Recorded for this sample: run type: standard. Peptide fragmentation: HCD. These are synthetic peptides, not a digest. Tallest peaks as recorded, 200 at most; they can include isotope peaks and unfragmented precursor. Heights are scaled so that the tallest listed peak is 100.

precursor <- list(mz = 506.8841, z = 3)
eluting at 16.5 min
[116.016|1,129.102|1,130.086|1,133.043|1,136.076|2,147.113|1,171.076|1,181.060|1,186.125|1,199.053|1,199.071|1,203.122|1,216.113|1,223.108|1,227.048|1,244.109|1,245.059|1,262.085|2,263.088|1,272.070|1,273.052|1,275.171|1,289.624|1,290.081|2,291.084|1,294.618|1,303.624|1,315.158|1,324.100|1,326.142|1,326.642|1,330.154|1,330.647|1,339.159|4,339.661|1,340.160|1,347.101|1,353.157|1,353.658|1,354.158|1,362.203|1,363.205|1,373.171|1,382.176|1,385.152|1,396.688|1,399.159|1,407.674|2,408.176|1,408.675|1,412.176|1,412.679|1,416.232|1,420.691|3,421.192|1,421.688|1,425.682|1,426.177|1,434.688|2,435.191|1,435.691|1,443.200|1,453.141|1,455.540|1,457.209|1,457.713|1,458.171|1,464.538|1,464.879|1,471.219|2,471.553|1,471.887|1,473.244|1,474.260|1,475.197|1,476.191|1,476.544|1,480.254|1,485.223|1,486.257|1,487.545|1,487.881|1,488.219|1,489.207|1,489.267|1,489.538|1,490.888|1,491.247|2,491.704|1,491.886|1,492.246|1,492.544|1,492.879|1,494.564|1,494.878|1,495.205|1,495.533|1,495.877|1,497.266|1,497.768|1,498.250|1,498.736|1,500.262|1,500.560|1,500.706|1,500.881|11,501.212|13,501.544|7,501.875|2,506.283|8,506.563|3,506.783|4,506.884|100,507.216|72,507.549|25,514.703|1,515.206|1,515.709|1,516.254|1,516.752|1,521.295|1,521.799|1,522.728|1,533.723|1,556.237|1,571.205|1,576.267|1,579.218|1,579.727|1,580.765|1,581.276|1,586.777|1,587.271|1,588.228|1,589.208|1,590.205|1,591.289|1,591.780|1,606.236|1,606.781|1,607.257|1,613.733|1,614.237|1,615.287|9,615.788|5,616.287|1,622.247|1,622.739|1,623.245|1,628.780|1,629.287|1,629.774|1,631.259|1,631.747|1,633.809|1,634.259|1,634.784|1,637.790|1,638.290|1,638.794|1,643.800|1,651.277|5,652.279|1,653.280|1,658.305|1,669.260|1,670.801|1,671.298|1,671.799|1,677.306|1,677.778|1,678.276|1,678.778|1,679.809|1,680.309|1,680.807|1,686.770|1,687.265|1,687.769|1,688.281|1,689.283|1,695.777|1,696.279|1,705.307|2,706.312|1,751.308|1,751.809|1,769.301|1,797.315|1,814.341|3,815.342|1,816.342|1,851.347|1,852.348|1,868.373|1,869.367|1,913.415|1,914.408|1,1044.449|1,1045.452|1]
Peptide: C(cam)EGKMVYC(cam)ESQK (very strong)
Modifications: carbamidomethylation on C1 and carbamidomethylation on C8
Theoretical neutral mass: 1517.6313 Da
Mass error: -0.5 ppm
Share of listed intensity explained: 85%
Bond coverage: 11 of 11
Order taken from the database: none
Peak labels:
m/z 147.113: y(1)+ +K
m/z 275.171: y(2)+ +Q
m/z 362.203: y(3)+ +S
m/z 491.247: y(4)+ +E
m/z 651.277: y(5)+ +C(cam)
m/z 326.142: y(5)++
m/z 814.341: y(6)+ +Y
m/z 407.674: y(6)++
m/z 913.415: y(7)+ +V
m/z 457.209: y(7)++
m/z 1044.449: y(8)+ +M
m/z 522.728: y(8)++
m/z 586.777: y(9)++ +K
m/z 615.287: y(10)++ +G
m/z 679.809: y(11)++ +E
m/z 290.081: b(2)+ +C(cam)E
m/z 347.101: b(3)+ +G
m/z 475.197: b(4)+ +K
m/z 606.236: b(5)+ +M
m/z 303.624: b(5)++
m/z 705.307: b(6)+ +V
m/z 353.157: b(6)++
m/z 868.373: b(7)+ +Y
m/z 434.688: b(7)++
m/z 514.703: b(8)++ +C(cam)
m/z 622.739: b(10)++ +ES
m/z 686.770: b(11)++ +Q
m/z 129.102: y(1)-H2O+
m/z 130.086: y(1)-NH3+
m/z 797.315: y(6)-NH3+
m/z 399.159: y(6)-NH3++
m/z 670.801: y(11)-H2O++
m/z 272.070: b(2)-H2O+
m/z 458.171: b(4)-NH3+
m/z 588.228: b(5)-H2O+
m/z 589.208: b(5)-NH3+
m/z 294.618: b(5)-H2O++
m/z 688.281: b(6)-NH3+
m/z 851.347: b(7)-NH3+
m/z 425.682: b(7)-H2O++
m/z 426.177: b(7)-NH3++
m/z 613.733: b(10)-H2O++
m/z 133.043: a(1)+
m/z 262.085: a(2)+
m/z 677.306: a(6)+
m/z 500.881: precursor-H2O+++
m/z 501.212: precursor-NH3+++
m/z 506.884: precursor+++
m/z 186.125: internal GK
m/z 324.100: internal YC(cam)
m/z 416.232: internal GKMV
m/z 453.141: internal YC(cam)E
m/z 136.076: imm Y
m/z 263.088: a(2)+ iso1
m/z 291.084: b(2)+ iso1
m/z 326.642: y(5)++ iso1
m/z 353.658: b(6)++ iso1
m/z 354.158: b(6)++ iso2
m/z 363.205: y(3)+ iso1
m/z 408.176: y(6)++ iso1
m/z 408.675: y(6)++ iso2
m/z 435.191: b(7)++ iso1
m/z 435.691: b(7)++ iso2
m/z 457.713: y(7)++ iso1
m/z 492.246: y(4)+ iso1
m/z 501.544: precursor-NH3+++ iso1
m/z 501.875: precursor-NH3+++ iso2
m/z 507.216: precursor+++ iso1
m/z 507.549: precursor+++ iso2
m/z 515.206: b(8)++ iso1
m/z 515.709: b(8)++ iso2
m/z 614.237: b(10)-H2O++ iso1
m/z 615.788: y(10)++ iso1
m/z 616.287: y(10)++ iso2
m/z 623.245: b(10)++ iso1
m/z 652.279: y(5)+ iso1
m/z 653.280: y(5)+ iso2
m/z 671.298: y(11)-H2O++ iso1
m/z 671.799: y(11)-H2O++ iso2
m/z 680.309: y(11)++ iso1
m/z 680.807: y(11)++ iso2
m/z 689.283: b(6)-NH3+ iso1
m/z 706.312: b(6)+ iso1
m/z 815.342: y(6)+ iso1
m/z 816.342: y(6)+ iso2
m/z 852.348: b(7)-NH3+ iso1
m/z 1045.452: y(8)+ iso1